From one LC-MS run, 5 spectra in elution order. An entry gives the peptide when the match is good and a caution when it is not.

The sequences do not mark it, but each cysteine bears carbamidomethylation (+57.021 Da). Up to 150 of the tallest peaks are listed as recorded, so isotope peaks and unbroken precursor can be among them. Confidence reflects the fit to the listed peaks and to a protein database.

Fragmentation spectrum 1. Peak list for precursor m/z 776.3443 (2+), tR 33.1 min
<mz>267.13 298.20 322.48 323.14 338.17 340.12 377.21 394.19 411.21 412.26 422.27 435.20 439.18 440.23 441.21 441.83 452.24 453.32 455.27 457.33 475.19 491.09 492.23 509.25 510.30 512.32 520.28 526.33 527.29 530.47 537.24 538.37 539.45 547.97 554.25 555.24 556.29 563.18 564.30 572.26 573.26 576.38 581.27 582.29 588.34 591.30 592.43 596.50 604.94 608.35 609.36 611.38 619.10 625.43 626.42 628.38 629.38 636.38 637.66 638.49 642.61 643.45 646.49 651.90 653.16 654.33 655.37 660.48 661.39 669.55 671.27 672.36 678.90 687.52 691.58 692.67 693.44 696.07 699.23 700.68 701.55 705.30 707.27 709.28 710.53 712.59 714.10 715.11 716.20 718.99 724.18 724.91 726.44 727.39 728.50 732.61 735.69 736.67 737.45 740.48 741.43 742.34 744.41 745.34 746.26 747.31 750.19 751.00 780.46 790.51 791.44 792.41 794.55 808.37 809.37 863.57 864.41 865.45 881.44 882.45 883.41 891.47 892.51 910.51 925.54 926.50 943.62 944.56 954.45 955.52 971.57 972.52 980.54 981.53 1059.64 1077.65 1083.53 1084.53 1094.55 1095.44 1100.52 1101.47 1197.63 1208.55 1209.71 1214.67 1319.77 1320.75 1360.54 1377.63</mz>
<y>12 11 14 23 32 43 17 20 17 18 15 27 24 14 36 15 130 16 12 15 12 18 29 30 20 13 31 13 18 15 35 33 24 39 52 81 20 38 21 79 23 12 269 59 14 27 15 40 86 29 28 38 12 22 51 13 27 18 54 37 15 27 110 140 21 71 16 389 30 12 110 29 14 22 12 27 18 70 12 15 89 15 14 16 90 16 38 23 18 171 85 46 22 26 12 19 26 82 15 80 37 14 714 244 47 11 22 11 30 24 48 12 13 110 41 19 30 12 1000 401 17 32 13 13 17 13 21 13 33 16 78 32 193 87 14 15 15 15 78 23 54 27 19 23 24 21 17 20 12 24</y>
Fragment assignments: 338.17 y2; 452.24 y3; 581.27 y4; 744.41 y5; 881.44 y6; 980.54 y7; 1094.55 y8; 1208.55 y9; 604.94 y9^2; 718.99 y11^2; 572.26 b5; 671.27 b6; 808.37 b7; 971.57 b8; 1100.52 b9; 1214.67 b10; 1377.63 b11; 435.20 y3-NH3; 726.44 y5-H2O; 727.39 y5-NH3; 864.41 y6-NH3; 660.48 y10-H2O^2; 554.25 b5-H2O; 555.24 b5-NH3; 654.33 b6-NH3; 791.44 b7-NH3; 954.45 b8-NH3; 453.32 y3 13C; 556.29 b5-NH3 13C; 573.26 b5 13C; 582.29 y4 13C; 655.37 b6-NH3 13C; 672.36 b6 13C; 728.50 y5-NH3 13C; 745.34 y5 13C; 792.41 b7-NH3 13C; 809.37 b7 13C; 865.45 y6-NH3 13C; 882.45 y6 13C; 955.52 b8-NH3 13C; 972.52 b8 13C; 981.53 y7 13C; 1095.44 y8 13C; 1101.47 b9 13C
Putative peptide: DVT[Formyl]NNVHYENYR
Reliability: probable, 85%
Not ruled out: [Formyl]-DVTNNVHYENYR (unlikely, 5%)
These differ only in where the modification sits.

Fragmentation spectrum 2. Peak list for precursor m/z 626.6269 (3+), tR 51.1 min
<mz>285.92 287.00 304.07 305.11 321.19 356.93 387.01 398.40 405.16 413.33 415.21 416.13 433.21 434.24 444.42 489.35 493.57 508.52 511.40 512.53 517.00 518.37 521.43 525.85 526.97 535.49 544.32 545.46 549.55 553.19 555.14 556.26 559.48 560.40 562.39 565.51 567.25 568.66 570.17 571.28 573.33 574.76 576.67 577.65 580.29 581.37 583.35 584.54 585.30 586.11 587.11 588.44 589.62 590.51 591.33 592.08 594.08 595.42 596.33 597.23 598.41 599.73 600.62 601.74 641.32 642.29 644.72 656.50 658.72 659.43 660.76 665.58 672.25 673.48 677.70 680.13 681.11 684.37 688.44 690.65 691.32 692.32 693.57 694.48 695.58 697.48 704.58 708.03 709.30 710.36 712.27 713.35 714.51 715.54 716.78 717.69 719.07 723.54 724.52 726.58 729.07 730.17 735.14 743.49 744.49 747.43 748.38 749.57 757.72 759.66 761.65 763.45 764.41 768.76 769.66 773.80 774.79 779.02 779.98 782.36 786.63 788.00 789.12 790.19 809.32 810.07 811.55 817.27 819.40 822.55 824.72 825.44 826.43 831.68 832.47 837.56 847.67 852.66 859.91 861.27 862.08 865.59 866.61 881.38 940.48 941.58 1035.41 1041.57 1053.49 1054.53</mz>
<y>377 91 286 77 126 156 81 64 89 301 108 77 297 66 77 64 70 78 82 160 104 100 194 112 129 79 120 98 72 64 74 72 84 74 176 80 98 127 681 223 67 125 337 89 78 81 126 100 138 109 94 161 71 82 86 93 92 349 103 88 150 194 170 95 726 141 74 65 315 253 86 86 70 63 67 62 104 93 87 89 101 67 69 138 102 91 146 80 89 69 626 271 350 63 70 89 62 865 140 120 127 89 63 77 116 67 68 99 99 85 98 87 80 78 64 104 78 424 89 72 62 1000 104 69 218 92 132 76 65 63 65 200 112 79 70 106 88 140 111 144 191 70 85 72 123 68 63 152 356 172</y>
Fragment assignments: 570.17 y4; 285.92 y4^2; 641.32 y5; 712.27 y6; 825.44 y7; 413.33 y7^2; 940.48 y8; 1041.57 y9; 521.43 y9^2; 585.30 y10^2; 658.72 y11^2; 562.39 b4; 709.30 b5; 1053.49 b8; 819.40 b6-H2O; 304.07 y2 or b2; 415.21 b3-H2O or y3-H2O; 433.21 y3 or b3; 714.51 b12-H2O^2 or y12-H2O^2; 723.54 y12^2 or b12^2; 779.02 b13-H2O^2 or y13-H2O^2; 788.00 y13^2 or b13^2; 852.66 b14^2 or y14-H2O^2; 571.28 y4 13C; 642.29 y5 13C; 713.35 y6 13C; 826.43 y7 13C; 941.58 y8 13C; 1054.53 b8 13C
Putative peptide: [Formyl]-KFEEFQTDLAAHEER
Reliability: likely, 80%
Not ruled out: K[Formyl]FEEFQTDLAAHEER (unlikely, 5%)
These differ only in where the modification sits.

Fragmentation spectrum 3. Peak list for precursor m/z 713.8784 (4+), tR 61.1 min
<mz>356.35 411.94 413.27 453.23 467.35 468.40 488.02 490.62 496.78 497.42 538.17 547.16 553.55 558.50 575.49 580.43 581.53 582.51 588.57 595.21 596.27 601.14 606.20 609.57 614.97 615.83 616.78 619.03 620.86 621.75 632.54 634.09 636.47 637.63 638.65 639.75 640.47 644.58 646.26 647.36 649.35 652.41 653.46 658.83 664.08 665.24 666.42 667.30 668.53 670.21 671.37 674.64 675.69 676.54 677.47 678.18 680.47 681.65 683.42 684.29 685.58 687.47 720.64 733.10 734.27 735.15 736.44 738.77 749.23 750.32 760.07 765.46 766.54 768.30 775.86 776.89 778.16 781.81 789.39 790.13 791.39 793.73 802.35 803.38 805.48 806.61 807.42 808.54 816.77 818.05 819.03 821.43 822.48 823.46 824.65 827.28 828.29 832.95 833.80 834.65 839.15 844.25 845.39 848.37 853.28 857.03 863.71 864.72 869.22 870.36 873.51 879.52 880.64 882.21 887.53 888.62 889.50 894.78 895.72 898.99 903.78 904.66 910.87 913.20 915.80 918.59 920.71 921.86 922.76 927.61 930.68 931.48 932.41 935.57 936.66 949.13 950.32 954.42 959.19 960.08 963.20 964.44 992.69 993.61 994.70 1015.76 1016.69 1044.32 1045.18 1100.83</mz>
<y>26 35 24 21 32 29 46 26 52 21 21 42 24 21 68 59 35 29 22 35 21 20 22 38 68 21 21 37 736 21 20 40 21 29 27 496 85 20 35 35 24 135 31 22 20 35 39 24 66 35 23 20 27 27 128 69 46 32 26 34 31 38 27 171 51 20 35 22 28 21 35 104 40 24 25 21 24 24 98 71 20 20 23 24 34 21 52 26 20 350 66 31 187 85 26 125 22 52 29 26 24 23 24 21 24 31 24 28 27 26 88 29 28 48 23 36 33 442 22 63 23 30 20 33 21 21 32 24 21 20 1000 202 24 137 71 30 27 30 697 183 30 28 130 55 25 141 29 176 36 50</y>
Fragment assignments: 733.10 y12^2; 789.39 y13^2; 818.05 y14^2; 930.68 y16^2; 620.86 y16^3; 959.19 y17^2; 639.75 y17^3; 677.47 y18^3; 1044.32 y19^2; 894.78 y25^3; 652.41 b7; 765.46 b8; 935.57 b10; 992.69 b11; 822.48 y6 or b9; 1015.76 y18^2 or b21^2; 653.46 b7 13C; 766.54 b8 13C; 936.66 b10 13C; 993.61 b11 13C
Putative peptide: AVGKPAQLGLGPQGLEADAQQWEFGKR picked at isotope +1
Reliability: confident, 99%

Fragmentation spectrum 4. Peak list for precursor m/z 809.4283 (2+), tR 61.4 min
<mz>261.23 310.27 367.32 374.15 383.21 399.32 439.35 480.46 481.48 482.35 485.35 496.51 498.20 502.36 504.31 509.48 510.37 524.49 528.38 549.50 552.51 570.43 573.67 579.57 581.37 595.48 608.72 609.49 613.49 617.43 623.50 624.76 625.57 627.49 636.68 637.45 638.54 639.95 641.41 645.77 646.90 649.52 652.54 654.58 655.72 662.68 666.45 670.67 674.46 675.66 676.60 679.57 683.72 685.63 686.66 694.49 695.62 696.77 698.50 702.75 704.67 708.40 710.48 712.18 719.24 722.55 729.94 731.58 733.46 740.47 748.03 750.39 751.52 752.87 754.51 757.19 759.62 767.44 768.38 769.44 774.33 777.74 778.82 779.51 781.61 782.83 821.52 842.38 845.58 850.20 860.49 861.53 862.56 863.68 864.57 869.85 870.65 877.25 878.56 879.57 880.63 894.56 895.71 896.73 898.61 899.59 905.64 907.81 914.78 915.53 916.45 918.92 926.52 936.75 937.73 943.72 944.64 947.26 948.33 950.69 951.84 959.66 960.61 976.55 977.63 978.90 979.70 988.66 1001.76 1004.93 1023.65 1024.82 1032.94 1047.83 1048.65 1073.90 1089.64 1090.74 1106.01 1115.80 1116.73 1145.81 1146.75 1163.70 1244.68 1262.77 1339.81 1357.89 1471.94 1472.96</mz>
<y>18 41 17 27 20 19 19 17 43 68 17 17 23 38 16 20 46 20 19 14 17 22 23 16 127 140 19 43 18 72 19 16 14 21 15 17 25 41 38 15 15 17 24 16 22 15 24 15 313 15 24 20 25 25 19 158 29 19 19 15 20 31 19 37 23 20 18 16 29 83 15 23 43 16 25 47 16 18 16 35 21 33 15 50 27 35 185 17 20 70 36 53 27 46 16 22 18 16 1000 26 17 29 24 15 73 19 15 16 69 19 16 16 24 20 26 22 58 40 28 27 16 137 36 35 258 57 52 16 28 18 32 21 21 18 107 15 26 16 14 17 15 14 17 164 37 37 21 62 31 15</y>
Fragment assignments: 502.36 y4; 617.43 y5; 674.46 y6; 821.52 y7; 878.56 y8; 977.63 y9; 1048.65 y10; 1163.70 y11; 1262.77 y12; 570.43 b5; 641.41 b6; 740.47 b7; 944.64 b9; 1001.76 b10; 1471.94 b14; 860.49 y8-H2O; 861.53 y8-NH3; 959.66 y9-H2O; 722.55 b7-H2O; 779.51 b8-H2O; 926.52 b9-H2O; 1339.81 b13-H2O; 675.66 y6 13C; 862.56 y8-NH3 13C; 879.57 y8 13C; 1472.96 b14 13C
Putative peptide: [Formyl]-LTIVDAVGFGDQINK
Reliability: likely, 75%
Not ruled out: LT[Formyl]IVDAVGFGDQINK (unlikely, 10%)
These differ only in where the modification sits.

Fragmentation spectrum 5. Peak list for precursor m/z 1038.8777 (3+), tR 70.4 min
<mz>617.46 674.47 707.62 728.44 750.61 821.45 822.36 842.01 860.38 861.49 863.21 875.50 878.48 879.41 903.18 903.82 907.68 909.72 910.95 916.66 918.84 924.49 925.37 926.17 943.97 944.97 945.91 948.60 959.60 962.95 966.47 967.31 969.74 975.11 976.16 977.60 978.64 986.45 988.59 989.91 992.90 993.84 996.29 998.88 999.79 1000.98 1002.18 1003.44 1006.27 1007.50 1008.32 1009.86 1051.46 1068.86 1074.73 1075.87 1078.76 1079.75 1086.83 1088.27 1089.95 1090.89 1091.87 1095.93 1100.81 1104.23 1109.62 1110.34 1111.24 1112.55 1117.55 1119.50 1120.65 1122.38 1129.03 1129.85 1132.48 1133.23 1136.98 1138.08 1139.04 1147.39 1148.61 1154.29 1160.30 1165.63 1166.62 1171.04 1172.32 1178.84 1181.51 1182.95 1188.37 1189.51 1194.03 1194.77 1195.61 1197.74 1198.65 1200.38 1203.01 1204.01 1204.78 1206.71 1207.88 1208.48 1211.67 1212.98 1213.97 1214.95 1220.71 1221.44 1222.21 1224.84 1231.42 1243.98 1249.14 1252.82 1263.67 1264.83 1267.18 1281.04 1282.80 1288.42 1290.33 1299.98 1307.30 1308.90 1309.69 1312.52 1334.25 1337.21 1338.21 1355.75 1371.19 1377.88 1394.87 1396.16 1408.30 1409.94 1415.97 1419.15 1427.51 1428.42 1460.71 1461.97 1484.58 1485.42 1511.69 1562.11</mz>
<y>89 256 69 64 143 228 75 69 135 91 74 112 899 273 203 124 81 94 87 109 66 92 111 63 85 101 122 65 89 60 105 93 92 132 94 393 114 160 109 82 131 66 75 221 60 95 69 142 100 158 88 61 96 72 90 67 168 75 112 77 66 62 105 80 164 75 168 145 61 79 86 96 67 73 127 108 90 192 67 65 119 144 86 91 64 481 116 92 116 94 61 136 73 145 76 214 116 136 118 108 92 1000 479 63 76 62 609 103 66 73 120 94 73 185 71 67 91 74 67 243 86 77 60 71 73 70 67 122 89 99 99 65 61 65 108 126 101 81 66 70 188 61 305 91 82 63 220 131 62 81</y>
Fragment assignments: 617.46 y5; 674.47 y6; 821.45 y7; 878.48 y8; 977.60 y9; 1078.76 y10; 1165.63 y11; 1264.83 y12; 1377.88 y13; 945.91 y18^2; 1095.93 y21^2; 1160.30 y22^2; 1281.04 y24^2; 924.49 b8; 1394.87 b13; 1147.39 b22^2; 1220.71 b23^2; 1249.14 b24^2; 1427.51 b27^2; 1484.58 b28^2; 1263.67 b12-H2O; 1211.67 b23-H2O^2; 822.36 y7 13C; 879.41 y8 13C; 978.64 y9 13C; 1079.75 y10 13C; 1166.62 y11 13C
Putative peptide: SSTYDLQESNVGLKLTIVSTVGFGDQINK picked at isotope +1
Reliability: confident, 98%

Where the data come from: Organism of origin: Rattus norvegicus. Experimental condition: material: brain membranes; extract: affinity purified protein complexes, in-gel tryptic digest. The proteins had been digested by trypsin. These spectra were measured on LTQ Orbitrap Elite. Fragment tolerance: 0.5 m/z.